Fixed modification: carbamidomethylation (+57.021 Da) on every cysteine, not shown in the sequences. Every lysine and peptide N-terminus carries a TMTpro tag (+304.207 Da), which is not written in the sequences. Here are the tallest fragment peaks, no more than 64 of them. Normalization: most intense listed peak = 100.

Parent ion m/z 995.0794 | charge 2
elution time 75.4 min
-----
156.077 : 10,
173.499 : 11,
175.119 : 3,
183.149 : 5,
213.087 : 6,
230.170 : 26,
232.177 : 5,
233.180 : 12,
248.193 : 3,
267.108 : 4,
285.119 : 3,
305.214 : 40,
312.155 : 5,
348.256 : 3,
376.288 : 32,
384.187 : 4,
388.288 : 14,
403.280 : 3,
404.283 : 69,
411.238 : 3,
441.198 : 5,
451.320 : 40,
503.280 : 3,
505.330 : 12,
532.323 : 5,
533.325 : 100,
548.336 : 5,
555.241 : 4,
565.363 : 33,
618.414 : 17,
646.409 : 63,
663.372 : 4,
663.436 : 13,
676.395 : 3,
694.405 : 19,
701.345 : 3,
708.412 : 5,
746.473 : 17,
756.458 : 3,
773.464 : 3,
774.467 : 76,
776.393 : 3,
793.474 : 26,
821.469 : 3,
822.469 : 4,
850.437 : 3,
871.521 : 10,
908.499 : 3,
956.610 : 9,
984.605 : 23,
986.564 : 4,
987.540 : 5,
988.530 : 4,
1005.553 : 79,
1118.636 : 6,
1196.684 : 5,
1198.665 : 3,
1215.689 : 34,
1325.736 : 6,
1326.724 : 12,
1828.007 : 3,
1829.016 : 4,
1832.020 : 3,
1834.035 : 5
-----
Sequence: VEIQPLPDVENK (99%)
Modified residues: only the fixed ones | Chemical formula: C77[13C]14H151N17[15N]4O27 | Theoretical neutral mass: 1988.1439 Da | Error: +0.2 ppm | Matched intensity: 83% | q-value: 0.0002 | Protein's organism: Rattus norvegicus | Observed mass: 1988.144 Da
Assigned peaks: internal PD = 213.087 | whole tag = 305.214 | internal PDV = 312.155 | a1 = 376.288 | b1 = 404.283 | internal PDVE = 441.198 | y1 = 451.320 | y6++ = 503.280 | a2 = 505.330 | b2 = 533.325 | y2-NH3 = 548.336 | internal PDVEN = 555.241 | y2 = 565.363 | a3 = 618.414 | b3 = 646.409 | y9-H2O++ = 663.372 | y3-H2O = 676.395 | y3 = 694.405 | a4 = 746.473 | b4-H2O = 756.458 | b4 = 774.467 | y4 = 793.474 | b5 = 871.521 | y5 = 908.499 | a6 = 956.610 | b6 = 984.605 | p-NH3++ = 986.564 | y6-H2O = 987.540 | y6-NH3 = 988.530 | y6 = 1005.553 | y7 = 1118.636 | b8 = 1196.684 | y8-NH3 = 1198.665 | y8 = 1215.689 | y9-H2O = 1325.736 | y9-NH3 = 1326.724

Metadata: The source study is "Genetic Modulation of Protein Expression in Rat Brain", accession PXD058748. Material from Rattus norvegicus was analysed. Cleaved with trypsin. Run on Orbitrap Fusion, fragmented with HCD.